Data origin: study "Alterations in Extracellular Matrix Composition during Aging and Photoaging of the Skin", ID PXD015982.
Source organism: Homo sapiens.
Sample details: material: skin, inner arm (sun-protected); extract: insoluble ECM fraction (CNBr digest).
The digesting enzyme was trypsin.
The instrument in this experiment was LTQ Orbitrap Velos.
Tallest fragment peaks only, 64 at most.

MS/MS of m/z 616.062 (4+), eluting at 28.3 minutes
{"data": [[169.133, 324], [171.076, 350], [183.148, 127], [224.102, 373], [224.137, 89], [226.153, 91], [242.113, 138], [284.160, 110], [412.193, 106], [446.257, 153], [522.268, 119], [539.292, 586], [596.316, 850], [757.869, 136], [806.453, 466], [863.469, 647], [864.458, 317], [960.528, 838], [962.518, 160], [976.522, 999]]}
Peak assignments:
- 171.076: int(P[+15.9949]G)
- 224.102: int(GPS-H2O)
- 226.153: a3
- 242.113: int(GPS)
- 522.268: y5-NH3
- 539.292: y5
- 596.316: y6
- 757.869: y16^2
- 806.453: y8
- 863.469: y9
- 960.528: y10
Possible peptides:
  GPVGPSGPP[+15.9949]GKDGTSGHPGPIGPP[+15.9949]GPR | 20%
  GP[+15.9949]VGPSGPPGKDGTSGHPGPIGPP[+15.9949]GPR | 10%
  anything else | 70%